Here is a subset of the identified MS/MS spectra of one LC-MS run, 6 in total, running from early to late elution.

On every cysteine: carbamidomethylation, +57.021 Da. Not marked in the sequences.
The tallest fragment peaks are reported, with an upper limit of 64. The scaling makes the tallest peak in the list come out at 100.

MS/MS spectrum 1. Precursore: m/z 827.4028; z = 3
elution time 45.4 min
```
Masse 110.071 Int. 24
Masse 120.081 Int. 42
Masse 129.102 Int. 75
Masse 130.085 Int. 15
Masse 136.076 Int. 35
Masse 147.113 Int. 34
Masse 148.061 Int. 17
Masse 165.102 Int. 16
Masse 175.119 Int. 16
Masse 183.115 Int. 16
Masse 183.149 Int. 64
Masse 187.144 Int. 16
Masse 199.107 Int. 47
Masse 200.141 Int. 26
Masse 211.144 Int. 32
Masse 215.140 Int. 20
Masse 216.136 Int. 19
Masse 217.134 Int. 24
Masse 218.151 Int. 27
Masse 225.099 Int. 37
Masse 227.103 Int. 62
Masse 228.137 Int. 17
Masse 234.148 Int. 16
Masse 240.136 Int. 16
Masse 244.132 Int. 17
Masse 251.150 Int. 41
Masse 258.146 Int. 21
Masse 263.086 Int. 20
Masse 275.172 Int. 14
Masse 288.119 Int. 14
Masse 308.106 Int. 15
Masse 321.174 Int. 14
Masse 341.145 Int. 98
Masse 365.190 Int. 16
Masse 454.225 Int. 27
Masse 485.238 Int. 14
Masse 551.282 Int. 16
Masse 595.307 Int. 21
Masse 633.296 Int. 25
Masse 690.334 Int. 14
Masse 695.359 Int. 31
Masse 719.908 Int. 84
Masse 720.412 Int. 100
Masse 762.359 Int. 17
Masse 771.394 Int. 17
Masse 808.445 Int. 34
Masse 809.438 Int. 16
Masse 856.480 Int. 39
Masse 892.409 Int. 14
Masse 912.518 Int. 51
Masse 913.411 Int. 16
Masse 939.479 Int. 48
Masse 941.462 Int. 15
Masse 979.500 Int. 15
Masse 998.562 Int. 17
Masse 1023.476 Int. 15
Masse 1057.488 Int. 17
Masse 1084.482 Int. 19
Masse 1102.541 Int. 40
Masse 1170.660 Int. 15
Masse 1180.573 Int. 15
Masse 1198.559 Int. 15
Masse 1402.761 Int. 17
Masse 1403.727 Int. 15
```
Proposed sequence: EKNQDHSALQNLYMLSSTVSSK [very likely]
Fragment ions: 110.07 = imm. H; 129.10 = y1-H2O; 130.09 = y1-NH3; 136.08 = imm. Y; 147.11 = y1; 216.14 = y2-H2O; 234.15 = y2; 240.14 = b2-H2O; 258.15 = b2; 321.17 = y3; 633.30 = b11++; 695.36 = y7; 762.36 = b13-H2O++; 808.45 = y8; 939.48 = y9; 1023.48 = b9; 1102.54 = y10

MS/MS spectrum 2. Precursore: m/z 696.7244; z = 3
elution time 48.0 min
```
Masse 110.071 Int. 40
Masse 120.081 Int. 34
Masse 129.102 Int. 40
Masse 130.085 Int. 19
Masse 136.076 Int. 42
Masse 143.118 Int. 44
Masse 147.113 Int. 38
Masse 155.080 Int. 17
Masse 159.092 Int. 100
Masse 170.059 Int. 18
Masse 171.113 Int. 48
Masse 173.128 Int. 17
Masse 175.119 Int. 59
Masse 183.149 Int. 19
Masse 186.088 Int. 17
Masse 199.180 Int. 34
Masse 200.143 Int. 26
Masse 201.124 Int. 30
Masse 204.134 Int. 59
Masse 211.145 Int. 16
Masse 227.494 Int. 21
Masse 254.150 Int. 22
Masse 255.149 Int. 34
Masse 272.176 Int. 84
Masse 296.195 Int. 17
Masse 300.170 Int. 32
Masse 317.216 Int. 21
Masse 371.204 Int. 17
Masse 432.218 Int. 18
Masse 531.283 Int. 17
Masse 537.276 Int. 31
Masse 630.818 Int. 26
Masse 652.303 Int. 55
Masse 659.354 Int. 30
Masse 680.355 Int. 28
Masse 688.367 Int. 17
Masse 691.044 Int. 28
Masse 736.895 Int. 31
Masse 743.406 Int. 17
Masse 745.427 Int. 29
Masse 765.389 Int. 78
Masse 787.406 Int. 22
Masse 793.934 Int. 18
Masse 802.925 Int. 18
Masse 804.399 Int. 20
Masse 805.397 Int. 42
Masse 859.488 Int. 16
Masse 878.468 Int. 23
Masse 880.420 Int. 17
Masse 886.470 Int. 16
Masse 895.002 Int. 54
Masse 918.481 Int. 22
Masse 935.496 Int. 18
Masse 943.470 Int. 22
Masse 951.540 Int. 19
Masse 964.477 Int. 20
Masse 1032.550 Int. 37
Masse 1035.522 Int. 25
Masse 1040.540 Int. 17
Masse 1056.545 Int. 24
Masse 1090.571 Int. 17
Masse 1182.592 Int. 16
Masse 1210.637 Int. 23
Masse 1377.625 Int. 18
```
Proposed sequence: WLAIDHENVRPDIVLLGK [very likely]
Fragment ions: 110.07 = imm. H; 129.10 = y1-H2O; 130.09 = y1-NH3; 147.11 = y1; 159.09 = imm. W; 204.13 = y2; 272.18 = a2; 300.17 = b2; 317.22 = y3; 371.20 = b3; 691.04 = precursor-NH3+++; 745.43 = y13++; 793.93 = y14-H2O++; 859.49 = y15++; 886.47 = b15++; 895.00 = y16++; 951.54 = y17++

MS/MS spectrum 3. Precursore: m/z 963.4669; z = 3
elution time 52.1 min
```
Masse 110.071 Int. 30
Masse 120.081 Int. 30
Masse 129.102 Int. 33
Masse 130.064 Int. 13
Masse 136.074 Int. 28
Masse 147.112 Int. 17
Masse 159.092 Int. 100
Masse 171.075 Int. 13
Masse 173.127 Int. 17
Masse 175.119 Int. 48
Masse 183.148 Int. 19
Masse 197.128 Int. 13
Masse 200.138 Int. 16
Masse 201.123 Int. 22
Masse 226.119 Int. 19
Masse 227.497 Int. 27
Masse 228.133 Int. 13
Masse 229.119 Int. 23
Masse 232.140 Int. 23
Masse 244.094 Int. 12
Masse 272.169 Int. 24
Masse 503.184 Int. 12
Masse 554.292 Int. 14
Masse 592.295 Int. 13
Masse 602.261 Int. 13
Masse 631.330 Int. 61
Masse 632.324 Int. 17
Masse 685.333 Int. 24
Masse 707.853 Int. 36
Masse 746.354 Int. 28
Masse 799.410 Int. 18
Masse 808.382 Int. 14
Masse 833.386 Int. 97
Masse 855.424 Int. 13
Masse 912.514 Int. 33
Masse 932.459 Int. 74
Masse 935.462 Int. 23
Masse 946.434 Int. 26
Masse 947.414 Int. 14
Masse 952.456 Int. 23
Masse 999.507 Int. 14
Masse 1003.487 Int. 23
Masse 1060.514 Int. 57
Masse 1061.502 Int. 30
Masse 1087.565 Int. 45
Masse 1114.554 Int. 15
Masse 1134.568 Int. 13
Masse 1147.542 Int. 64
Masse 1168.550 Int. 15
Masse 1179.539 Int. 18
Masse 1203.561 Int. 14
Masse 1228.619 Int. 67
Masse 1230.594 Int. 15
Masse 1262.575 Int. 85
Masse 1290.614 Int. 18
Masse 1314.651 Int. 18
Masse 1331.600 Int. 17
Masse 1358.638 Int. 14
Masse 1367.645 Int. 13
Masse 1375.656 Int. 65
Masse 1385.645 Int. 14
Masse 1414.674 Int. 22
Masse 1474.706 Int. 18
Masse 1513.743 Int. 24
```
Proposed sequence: KLVTDQNISDNWVIDSGAVSDWNVGR [very likely]
Fragment ions: 159.09 = imm. W; 173.13 = internal VT-CO; 175.12 = y1; 200.14 = internal NI-CO; 201.12 = internal VT; 228.13 = internal NI; 229.12 = internal ID; 232.14 = y2; 244.09 = internal DQ; 503.18 = internal SDNW; 631.33 = y5; 707.85 = b12++; 746.35 = y6; 833.39 = y7; 912.51 = b8; 932.46 = y8; 1003.49 = y9; 1060.51 = y10; 1114.55 = b10; 1147.54 = y11; 1228.62 = b11; 1262.58 = y12; 1358.64 = y13-NH3; 1375.66 = y13; 1414.67 = b12; 1474.71 = y14; 1513.74 = b13

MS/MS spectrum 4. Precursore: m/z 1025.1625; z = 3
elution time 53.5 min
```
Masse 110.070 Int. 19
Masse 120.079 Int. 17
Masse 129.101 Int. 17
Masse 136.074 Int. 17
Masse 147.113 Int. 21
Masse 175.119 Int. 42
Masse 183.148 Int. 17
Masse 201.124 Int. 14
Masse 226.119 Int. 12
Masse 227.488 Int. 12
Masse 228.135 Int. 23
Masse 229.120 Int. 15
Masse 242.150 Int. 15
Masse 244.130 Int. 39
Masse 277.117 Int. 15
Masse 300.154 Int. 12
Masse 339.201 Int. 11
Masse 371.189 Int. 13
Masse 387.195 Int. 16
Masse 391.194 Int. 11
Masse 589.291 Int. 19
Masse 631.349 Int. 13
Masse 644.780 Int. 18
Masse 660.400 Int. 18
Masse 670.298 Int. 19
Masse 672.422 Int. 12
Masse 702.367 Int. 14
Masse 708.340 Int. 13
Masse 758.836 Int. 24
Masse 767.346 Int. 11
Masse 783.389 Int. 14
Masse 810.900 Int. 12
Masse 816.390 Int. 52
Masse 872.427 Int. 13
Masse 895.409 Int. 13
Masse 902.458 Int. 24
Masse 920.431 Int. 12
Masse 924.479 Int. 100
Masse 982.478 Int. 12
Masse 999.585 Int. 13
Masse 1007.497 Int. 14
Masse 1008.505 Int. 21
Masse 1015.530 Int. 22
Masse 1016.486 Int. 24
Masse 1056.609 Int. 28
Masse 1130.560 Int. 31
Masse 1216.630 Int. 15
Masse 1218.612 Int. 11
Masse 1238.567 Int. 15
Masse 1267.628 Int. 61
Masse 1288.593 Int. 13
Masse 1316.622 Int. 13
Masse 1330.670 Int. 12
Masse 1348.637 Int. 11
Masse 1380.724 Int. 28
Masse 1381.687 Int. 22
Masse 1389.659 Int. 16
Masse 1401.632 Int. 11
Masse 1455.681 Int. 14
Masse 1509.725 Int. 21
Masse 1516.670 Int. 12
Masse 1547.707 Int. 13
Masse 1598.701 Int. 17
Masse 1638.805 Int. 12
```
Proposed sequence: TGDKPHMQTYEIDLNNCGPMVLDALIK [very likely]
Fragment ions: 110.07 = imm. H; 129.10 = y1-H2O; 136.07 = imm. Y; 147.11 = y1; 300.15 = internal LDA; 644.78 = b11++; 672.42 = y6; 758.84 = b13++; 767.35 = b7; 895.41 = b8; 920.43 = b16-H2O++; 999.59 = y9; 1056.61 = y10; 1216.63 = y11; 1330.67 = y12; 1401.63 = b12; 1455.68 = b26-NH3++; 1516.67 = b13
Apparently also in the isolation window: SDPIQELHDLAEITTPDR (2+), giving 175.12 = y1; 387.20 = y3; 589.29 = y5; 670.30 = b6; 783.39 = b7; 902.46 = y8; 1015.53 = y9; 1130.56 = y10; 1267.63 = y11; 1348.64 = b12

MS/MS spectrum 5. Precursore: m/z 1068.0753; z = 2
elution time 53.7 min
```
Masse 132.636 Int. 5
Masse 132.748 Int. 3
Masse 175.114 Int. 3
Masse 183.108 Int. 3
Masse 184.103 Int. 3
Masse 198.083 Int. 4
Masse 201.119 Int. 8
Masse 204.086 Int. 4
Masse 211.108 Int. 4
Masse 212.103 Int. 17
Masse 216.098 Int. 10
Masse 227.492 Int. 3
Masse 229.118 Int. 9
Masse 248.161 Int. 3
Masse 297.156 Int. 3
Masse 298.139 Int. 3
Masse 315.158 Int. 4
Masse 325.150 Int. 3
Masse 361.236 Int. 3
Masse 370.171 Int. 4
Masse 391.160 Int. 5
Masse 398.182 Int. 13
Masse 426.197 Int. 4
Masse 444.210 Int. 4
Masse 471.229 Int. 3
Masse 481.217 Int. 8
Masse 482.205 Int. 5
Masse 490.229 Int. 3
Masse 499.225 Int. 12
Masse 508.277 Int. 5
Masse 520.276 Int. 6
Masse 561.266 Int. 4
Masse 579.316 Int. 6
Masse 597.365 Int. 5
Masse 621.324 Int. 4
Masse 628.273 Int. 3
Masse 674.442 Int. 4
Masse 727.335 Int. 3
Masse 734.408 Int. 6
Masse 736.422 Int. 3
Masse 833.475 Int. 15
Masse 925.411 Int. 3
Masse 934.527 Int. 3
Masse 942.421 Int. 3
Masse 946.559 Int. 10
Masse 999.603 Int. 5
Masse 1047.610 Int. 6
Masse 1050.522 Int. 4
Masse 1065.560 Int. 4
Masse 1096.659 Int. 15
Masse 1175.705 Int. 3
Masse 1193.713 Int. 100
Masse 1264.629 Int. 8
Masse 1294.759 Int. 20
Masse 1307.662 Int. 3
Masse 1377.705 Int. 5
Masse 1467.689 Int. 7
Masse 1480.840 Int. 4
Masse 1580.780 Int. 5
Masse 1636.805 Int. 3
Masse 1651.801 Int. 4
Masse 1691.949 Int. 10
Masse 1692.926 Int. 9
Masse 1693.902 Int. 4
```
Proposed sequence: EVSQPNWTPPPEVTLVLTK [near certain]
Fragment ions: 211.11 = b2-H2O; 212.10 = internal PN; 216.10 = internal SQ; 229.12 = b2; 248.16 = y2; 298.14 = b3-H2O; 398.18 = internal PNW; 426.20 = b4-H2O; 444.21 = b4; 520.28 = internal PPPEV; 597.37 = y11++; 621.32 = internal PPPEVT; 674.44 = y6; 925.41 = b8-NH3; 942.42 = b8; 999.60 = y9; 1096.66 = y10; 1175.71 = y11-H2O; 1193.71 = y11; 1294.76 = y12; 1480.84 = y13; 1691.95 = y15

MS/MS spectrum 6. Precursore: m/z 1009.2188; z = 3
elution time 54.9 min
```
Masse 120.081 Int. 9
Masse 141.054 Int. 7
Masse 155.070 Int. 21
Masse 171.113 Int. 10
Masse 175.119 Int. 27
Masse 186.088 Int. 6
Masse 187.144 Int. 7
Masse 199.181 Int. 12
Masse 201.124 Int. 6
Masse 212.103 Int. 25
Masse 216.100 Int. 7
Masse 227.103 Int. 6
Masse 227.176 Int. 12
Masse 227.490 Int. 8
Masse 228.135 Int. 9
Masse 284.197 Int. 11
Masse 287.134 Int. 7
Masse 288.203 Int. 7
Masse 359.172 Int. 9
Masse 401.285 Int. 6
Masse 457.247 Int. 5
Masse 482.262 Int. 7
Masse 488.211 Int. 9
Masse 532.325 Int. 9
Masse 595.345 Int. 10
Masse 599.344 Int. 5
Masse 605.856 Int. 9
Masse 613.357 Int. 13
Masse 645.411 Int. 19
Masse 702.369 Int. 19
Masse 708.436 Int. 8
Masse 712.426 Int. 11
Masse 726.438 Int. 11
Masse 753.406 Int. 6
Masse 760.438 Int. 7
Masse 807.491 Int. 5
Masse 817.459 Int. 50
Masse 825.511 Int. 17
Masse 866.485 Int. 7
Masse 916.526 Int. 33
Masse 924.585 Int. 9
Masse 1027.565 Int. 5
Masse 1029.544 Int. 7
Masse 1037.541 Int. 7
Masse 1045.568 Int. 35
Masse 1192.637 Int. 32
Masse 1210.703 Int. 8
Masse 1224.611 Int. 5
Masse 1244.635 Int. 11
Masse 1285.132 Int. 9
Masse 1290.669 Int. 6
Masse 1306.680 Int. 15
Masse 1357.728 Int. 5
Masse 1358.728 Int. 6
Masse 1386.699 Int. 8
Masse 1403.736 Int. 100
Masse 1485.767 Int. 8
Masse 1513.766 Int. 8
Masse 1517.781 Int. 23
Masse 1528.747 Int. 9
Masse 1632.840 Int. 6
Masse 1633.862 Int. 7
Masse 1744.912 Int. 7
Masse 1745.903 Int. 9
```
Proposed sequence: LLGVETLVVTNAAGGLNPNFEVGDIMLIR [near certain]
Fragment ions: 120.08 = imm. F; 171.11 = internal LG; 175.12 = y1; 186.09 = internal NA; 199.18 = a2; 201.12 = internal VT; 212.10 = internal NP; 227.18 = b2; 228.14 = internal LN; 284.20 = b3; 287.13 = internal TNA; 288.20 = y2; 359.17 = internal PNF; 401.29 = y3; 488.21 = internal PNFE; 532.33 = y4; 595.35 = b6-H2O; 613.36 = b6; 645.41 = y5; 702.37 = y12++; 708.44 = b7-H2O; 726.44 = b7; 760.44 = y6; 807.49 = b8-H2O; 817.46 = y7; 825.51 = b8; 916.53 = y8; 924.59 = b9; 1027.57 = y9-H2O; 1045.57 = y9; 1192.64 = y10; 1210.70 = b12; 1306.68 = y11; 1386.70 = y12-NH3; 1403.74 = y12; 1517.78 = y13; 1744.91 = y16; 1745.90 = y16 iso1

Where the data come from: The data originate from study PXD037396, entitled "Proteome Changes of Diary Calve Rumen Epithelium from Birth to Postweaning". The sample was taken from Bos taurus. Proteins were subjected to digestion with trypsin. These are HCD spectra acquired on Q Exactive HF.